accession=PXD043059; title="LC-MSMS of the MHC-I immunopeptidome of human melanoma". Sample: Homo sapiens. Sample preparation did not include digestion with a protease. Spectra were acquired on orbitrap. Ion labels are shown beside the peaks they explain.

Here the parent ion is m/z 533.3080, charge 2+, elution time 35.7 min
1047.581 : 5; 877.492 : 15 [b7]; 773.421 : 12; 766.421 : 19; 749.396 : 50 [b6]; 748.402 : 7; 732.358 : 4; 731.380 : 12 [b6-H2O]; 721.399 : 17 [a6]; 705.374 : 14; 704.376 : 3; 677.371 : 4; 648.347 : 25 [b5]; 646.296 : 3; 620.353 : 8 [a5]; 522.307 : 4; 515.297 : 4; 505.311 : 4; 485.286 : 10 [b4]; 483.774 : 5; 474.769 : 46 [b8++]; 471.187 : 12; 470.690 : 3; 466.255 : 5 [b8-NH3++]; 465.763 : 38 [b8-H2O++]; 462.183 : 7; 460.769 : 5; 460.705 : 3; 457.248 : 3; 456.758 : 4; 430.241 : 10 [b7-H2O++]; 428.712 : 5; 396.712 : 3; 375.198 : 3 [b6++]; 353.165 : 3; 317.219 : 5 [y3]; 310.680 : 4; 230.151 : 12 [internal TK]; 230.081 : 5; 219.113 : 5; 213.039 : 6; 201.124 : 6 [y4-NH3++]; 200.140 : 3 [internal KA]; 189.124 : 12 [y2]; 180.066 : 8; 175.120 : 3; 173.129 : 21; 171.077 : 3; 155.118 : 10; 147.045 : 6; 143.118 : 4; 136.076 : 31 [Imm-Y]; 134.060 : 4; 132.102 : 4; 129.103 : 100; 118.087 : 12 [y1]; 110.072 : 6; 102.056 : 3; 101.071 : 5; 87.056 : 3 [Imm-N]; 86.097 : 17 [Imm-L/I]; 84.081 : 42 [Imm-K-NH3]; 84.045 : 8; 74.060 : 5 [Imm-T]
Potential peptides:
#1 RLNTYTKAV | confident, 99%
Chemical formula: C47H80N14O14; Calculated monoisotopic mass: 1064.5978 Da; Precursor error: +3.4 ppm; Bond coverage: 5 of 8; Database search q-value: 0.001; Source protein: Carbohydrate sulfotransferase 9 (CHST9, Q7L1S5); Organism: Homo sapiens; Neutral mass: 1064.601 Da; Order taken from the database: R1-T4